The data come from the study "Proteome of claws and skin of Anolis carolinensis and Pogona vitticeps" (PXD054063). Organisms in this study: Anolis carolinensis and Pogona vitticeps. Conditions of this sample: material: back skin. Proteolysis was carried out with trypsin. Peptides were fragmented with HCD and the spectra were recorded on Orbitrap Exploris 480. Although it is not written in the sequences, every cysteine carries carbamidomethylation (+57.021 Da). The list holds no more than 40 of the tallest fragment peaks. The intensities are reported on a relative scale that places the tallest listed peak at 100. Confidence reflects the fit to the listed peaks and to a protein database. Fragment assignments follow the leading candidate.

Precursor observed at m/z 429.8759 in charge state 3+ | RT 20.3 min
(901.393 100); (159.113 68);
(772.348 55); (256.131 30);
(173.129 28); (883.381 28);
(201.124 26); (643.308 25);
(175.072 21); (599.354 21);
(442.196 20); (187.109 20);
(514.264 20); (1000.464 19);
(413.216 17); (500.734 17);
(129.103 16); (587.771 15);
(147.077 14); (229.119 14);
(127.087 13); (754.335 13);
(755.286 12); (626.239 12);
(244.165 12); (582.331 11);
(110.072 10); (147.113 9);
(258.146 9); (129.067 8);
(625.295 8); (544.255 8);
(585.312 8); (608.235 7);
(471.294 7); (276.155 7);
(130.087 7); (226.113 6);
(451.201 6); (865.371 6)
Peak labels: 147.113: y1, 276.155: y2, 413.216: y3, 514.264: y4, 643.308: y5, 772.348: y6, 901.393: y7, 451.201: y7++, 1000.464: y8, 500.734: y8++, 544.255: y9++, 587.771: y10++, 201.124: b2, 129.103: y1-H2O, 130.087: y1-NH3, 258.146: y2-H2O, 625.295: y5-H2O, 754.335: y6-H2O, 883.381: y7-H2O, 442.196: y7-H2O++, 173.129: a2, 147.077: internal-SS-CO, 159.113: internal-SV-CO, 175.072: internal-SS, 187.109: internal-SV, 229.119: internal-VE, 110.072: Imm-H
Interpretation: ISSVEEETHEK
Estimated probability: 99%
Mods: none; Molecular formula: C53H86N14O23; Theoretical neutral mass: 1286.5990 Da; Mass error: +5.3 ppm; Share of listed intensity explained: 80%; Bond coverage: 10 of 10; From protein: Myomesin-1 isoform X1 (MYOM1, A0ABM5GB75); Residues: 203-213; Observed mass: 1286.606 Da